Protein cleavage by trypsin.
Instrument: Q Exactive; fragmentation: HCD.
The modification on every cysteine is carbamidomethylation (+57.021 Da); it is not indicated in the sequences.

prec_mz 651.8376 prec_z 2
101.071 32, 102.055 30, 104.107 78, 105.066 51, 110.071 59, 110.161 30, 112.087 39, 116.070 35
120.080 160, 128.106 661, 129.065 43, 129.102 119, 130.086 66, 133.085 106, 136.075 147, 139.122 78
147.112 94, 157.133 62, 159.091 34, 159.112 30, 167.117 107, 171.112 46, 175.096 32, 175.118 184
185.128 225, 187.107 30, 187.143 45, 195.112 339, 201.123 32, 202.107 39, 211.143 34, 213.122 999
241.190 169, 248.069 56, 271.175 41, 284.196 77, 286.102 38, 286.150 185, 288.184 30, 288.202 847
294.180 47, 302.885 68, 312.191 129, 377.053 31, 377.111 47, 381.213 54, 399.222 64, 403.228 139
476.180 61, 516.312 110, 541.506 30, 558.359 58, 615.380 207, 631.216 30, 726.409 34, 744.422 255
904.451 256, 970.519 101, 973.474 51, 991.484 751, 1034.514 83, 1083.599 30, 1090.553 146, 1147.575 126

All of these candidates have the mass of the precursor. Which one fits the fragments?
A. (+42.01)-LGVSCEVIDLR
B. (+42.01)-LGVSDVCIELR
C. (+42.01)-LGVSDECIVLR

A, namely (+42.01)-LGVSCEVIDLR. Matching b and y ions: 13 for A, 9 for B and 9 for C.

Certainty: 85%
Labelled peaks: [(102.055, "imm(E)"), (112.087, "imm(R-NH3)"), (128.106, "a1"), (159.112, "int. VS-CO"), (175.118, "y1"), (185.128, "a2"), (187.107, "int. VS"), (195.112, "b2-H2O"), (213.122, "b2"), (248.069, "int. SC"), (271.175, "y2-NH3"), (284.196, "a3"), (288.202, "y2"), (294.180, "b3-H2O"), (312.191, "b3"), (377.111, "int. SCE"), (381.213, "b4-H2O"), (399.222, "b4"), (403.228, "y3"), (476.180, "int. VSCE"), (516.312, "y4"), (615.380, "y5"), (726.409, "y6-H2O"), (744.422, "y6"), (904.451, "y7"), (973.474, "y8-H2O"), (991.484, "y8"), (1090.553, "y9"), (1147.575, "y10")]